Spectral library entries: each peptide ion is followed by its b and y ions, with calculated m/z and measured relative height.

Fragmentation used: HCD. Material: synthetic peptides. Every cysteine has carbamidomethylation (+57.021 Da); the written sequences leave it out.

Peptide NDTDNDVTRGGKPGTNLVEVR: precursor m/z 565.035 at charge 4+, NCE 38
(175.119 408) = y1
(230.077 346) = b2
(274.187 1000) = y2
(331.125 30) = b3
(403.230 364) = y3
(446.152 52) = b4
(461.600 25) = y13+++
(492.777 298) = y9++
(495.283 78) = y14+++
(502.298 674) = y4
(528.306 176) = y15+++
(566.648 102) = y16+++
(604.662 298) = y17+++
(613.846 37) = y12++
(615.382 380) = y5
(643.005 210) = y18+++
(676.687 111) = y19+++
(691.897 30) = y13++
(729.425 351) = y6
(742.421 142) = y14++
(791.955 160) = y15++
(830.473 201) = y7
(849.468 139) = y16++
(878.416 21) = b17++
(887.495 365) = y8
(906.490 134) = y17++
(964.003 120) = y18++
(984.547 467) = y9
(1031.439 26) = b9
(1226.685 28) = y12

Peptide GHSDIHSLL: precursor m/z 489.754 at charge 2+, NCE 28
(132.102 60) = y1
(195.088 618) = b2
(245.186 134) = y2
(282.120 59) = b3
(324.148 388) = b6++
(332.218 30) = y3
(367.664 1000) = b7++
(397.147 118) = b4
(424.206 367) = b8++
(461.243 83) = y8++
(469.277 95) = y4
(510.231 164) = b5
(582.361 82) = y5
(647.290 160) = b6
(697.388 36) = y6
(734.322 127) = b7
(784.420 339) = y7
(847.406 29) = b8

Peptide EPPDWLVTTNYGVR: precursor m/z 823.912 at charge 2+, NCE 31
(175.119 71) = y1
(227.103 62) = b2
(274.187 13) = y2
(324.155 8) = b3
(331.209 58) = y3
(439.182 4) = b4
(494.272 44) = y4
(608.315 53) = y5
(625.262 28) = b5
(709.363 194) = y6
(710.865 36) = y12++
(738.346 49) = b6
(759.391 340) = y13++
(810.410 849) = y7
(837.414 22) = b7
(909.479 1000) = y8
(938.462 4) = b8
(1022.563 696) = y9
(1208.642 172) = y10
(1323.669 69) = y11
(1420.722 318) = y12

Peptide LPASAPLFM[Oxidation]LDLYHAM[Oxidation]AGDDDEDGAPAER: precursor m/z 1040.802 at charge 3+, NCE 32
(175.119 238) = y1
(211.144 572) = b2
(282.181 261) = b3
(304.162 38) = y2
(369.213 279) = b4
(440.250 367) = b5
(472.251 429) = y4
(537.303 54) = b6
(543.289 82) = y5
(600.310 1000) = y6
(650.387 40) = b7
(715.337 162) = y7
(793.408 27) = b14++
(828.926 22) = b15++
(836.829 225) = y16++
(844.380 330) = y8
(918.360 91) = y17++
(944.491 25) = b9
(959.406 227) = y9
(974.903 119) = y18++
(1032.416 85) = y19++
(1074.433 256) = y10
(1088.958 82) = y20++
(1162.476 83) = y21++
(1189.460 58) = y11
(1236.010 78) = y22++
(1246.482 239) = y12
(1261.049 78) = b23++
(1292.552 33) = y23++
(1317.519 245) = y13
(1341.078 434) = y24++
(1376.597 61) = y25++
(1420.113 45) = y26++
(1455.631 66) = y27++
(1464.554 140) = y14
(1473.644 30) = b28++
(1535.591 183) = y15
(1672.650 120) = y16
(1835.714 49) = y17

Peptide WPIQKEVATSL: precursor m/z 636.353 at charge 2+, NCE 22
(132.102 157) = y1
(219.134 814) = y2
(284.139 234) = b2
(320.182 449) = y3
(391.219 225) = y4
(397.223 243) = b3
(476.766 70) = b8++
(490.287 75) = y5
(494.787 187) = y9++
(525.282 114) = b4
(527.290 610) = b9++
(543.314 1000) = y10++
(570.806 894) = b10++
(619.330 134) = y6
(653.377 55) = b5
(747.425 177) = y7
(782.420 71) = b6
(875.483 346) = y8
(881.488 332) = b7
(952.525 549) = b8
(988.567 491) = y9
(1053.573 444) = b9
(1085.620 525) = y10

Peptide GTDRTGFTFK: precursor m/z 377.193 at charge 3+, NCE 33
(147.113 1000) = y1
(159.076 117) = b2
(294.181 485) = y2
(395.229 364) = y3
(428.737 155) = y7++
(430.204 129) = b4
(486.251 402) = y8++
(531.252 75) = b5
(536.775 38) = y9++
(588.274 68) = b6
(599.319 45) = y5
(735.342 46) = b7

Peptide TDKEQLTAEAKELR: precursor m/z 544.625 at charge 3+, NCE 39
(173.092 200) = b3++
(175.119 579) = y1
(217.082 163) = b2
(273.174 120) = y4++
(288.203 973) = y2
(301.643 25) = b5++
(308.692 257) = y5++
(345.177 83) = b3
(358.185 21) = b6++
(373.214 37) = y6++
(408.732 179) = y7++
(417.246 663) = y3
(444.227 23) = b8++
(459.256 167) = y8++
(474.219 208) = b4
(515.798 83) = y9++
(545.341 617) = y4
(579.828 37) = y10++
(602.278 245) = b5
(616.378 1000) = y5
(644.349 79) = y11++
(708.396 59) = y12++
(715.362 96) = b6
(745.420 615) = y6
(765.910 18) = y13++
(816.457 737) = y7
(887.447 23) = b8
(917.505 646) = y8
(1030.589 221) = y9
(1158.648 68) = y10
(1287.690 43) = y11

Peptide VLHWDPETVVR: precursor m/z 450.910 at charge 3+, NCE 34
(175.119 316) = y1
(187.132 5) = y3++
(213.160 13) = b2
(237.655 11) = y4++
(268.653 4) = b4++
(274.187 305) = y2
(326.166 99) = b5++
(350.219 343) = b3
(350.703 54) = y6++
(373.256 322) = y3
(374.692 45) = b6++
(474.303 1000) = y4
(536.298 56) = b4
(569.786 12) = y9++
(603.346 155) = y5
(651.325 532) = b5
(700.399 111) = y6
(748.378 52) = b6
(815.426 9) = y7
(877.420 34) = b7
(978.468 4) = b8
(1001.505 12) = y8

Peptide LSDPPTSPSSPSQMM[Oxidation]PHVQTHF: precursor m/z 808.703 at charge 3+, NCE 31
(166.086 53) = y1
(201.123 64) = b2
(303.145 330) = y2
(316.150 190) = b3
(384.693 90) = y6++
(404.193 208) = y3
(413.203 124) = b4
(433.219 208) = y7++
(506.737 35) = y8++
(510.256 44) = b5
(532.251 232) = y4
(572.257 56) = y9++
(611.304 103) = b6
(631.320 202) = y5
(636.287 147) = y10++
(698.336 634) = b7
(728.329 429) = y12++
(768.379 116) = y6
(771.845 138) = y13++
(815.361 89) = y14++
(863.887 715) = y15++
(865.432 1000) = y7
(907.403 239) = y16++
(957.927 131) = y17++
(969.452 53) = b10
(1006.454 331) = y18++
(1012.467 116) = y8
(1054.980 224) = y19++
(1143.507 114) = y9
(1455.651 145) = y12

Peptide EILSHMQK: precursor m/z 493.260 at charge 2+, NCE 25
(147.113 315) = y1
(243.134 370) = b2
(272.139 18) = y4++
(275.171 54) = y2
(315.655 81) = y5++
(356.218 20) = b3
(372.197 352) = y6++
(406.212 167) = y3
(428.739 133) = y7++
(543.271 195) = y4
(580.309 63) = b5
(630.303 630) = y5
(711.349 44) = b6
(743.387 1000) = y6
(839.408 140) = b7
(856.471 22) = y7

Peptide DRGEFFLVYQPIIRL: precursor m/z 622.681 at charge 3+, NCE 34
(132.102 54) = y1
(288.203 70) = y2
(306.216 93) = y5++
(376.672 13) = b6++
(401.287 77) = y3
(433.214 42) = b7++
(458.199 36) = b4
(482.748 17) = b8++
(514.371 57) = y4
(605.268 101) = b5
(611.424 1000) = y5
(739.482 187) = y6
(752.336 352) = b6
(865.420 543) = b7
(902.546 338) = y7
(964.489 368) = b8
(1001.614 76) = y8
(1127.552 67) = b9
(1255.611 35) = b10

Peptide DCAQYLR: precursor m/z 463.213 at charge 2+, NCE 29
(175.119 153) = y1
(276.065 235) = b2
(288.203 88) = y2
(347.102 20) = b3
(405.700 65) = y6++
(451.266 242) = y3
(579.325 366) = y4
(650.362 1000) = y5
(810.393 91) = y6

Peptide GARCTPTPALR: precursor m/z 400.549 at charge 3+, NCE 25
(129.066 3) = b2
(175.119 55) = y1
(223.102 3) = b4++
(228.650 219) = y4++
(273.626 43) = b5++
(285.167 14) = b3
(288.203 27) = y2
(322.153 128) = b6++
(327.700 21) = y6++
(359.240 87) = y3
(372.677 150) = b7++
(421.203 3) = b8++
(445.198 20) = b4
(456.293 1000) = y4
(536.290 12) = y9++
(546.245 241) = b5
(557.341 56) = y5
(643.298 9) = b6
(654.393 78) = y6
(744.346 79) = b7

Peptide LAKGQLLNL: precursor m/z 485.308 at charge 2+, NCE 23
(132.102 213) = y1
(185.128 180) = b2
(246.145 1000) = y2
(249.655 1) = b5++
(306.197 67) = b6++
(313.223 41) = b3
(359.229 117) = y3
(362.739 137) = b7++
(370.245 15) = b4
(419.761 464) = b8++
(428.766 16) = y8++
(472.313 47) = y4
(498.303 128) = b5
(600.372 4) = y5
(611.388 337) = b6
(657.393 17) = y6
(724.472 637) = b7
(785.488 147) = y7
(838.515 179) = b8
(856.525 86) = y8